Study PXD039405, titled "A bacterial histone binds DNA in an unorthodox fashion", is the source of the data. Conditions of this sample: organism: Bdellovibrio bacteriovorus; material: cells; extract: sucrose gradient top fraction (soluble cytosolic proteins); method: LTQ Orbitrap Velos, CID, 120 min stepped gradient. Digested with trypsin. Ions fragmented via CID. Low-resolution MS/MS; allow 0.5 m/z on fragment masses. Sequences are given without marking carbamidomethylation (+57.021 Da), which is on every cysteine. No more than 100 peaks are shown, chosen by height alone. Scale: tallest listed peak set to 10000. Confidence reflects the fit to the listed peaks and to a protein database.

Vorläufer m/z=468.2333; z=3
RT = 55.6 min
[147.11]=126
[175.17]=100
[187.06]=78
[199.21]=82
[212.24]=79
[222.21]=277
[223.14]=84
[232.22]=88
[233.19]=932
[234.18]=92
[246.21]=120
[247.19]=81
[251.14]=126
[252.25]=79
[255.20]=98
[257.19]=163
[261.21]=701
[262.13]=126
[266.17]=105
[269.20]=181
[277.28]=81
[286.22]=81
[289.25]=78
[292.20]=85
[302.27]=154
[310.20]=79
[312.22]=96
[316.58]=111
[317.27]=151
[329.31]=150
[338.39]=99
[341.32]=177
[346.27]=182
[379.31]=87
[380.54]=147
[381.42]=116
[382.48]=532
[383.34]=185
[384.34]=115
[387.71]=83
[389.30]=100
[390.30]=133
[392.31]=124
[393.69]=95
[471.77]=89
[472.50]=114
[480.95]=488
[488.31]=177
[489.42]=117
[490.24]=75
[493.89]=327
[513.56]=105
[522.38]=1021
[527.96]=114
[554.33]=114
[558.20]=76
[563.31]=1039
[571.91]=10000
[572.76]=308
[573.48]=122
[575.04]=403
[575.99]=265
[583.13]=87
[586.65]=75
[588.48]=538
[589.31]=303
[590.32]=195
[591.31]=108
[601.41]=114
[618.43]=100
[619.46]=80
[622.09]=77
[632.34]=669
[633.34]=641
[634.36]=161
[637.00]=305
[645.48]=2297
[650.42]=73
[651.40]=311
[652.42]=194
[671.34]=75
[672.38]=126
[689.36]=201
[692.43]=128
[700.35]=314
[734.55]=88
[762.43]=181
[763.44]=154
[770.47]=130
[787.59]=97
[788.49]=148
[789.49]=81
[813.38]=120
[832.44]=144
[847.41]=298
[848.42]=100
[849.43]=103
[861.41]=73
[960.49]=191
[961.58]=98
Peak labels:
222.21 y(4)^2
493.89 y(8)^2
522.38 y(9)^2 +G
571.91 y(10)^2 +V
645.48 y(11)^2 +F
261.21 b(2) +IF
480.95 b(8)^2
651.40 b(6)-18
233.19 a(2)
Putative peptide: IFVGHDYQPNGR
Probability correct: 0.99
Modifications: none
Molecular formula: C63H91N19O18
Error: -0.6 ppm
Bonds covered: 5 of 11
Source protein: MBL fold metallo-hydrolase (B9G79_12305, A0A1Z3N9Z7)
Location: 201-212
Protein's organism: Bdellovibrio bacteriovorus
Precursor neutral mass: 1401.678 Da
Residues whose order the peaks leave open: H5-Q8, P9-R12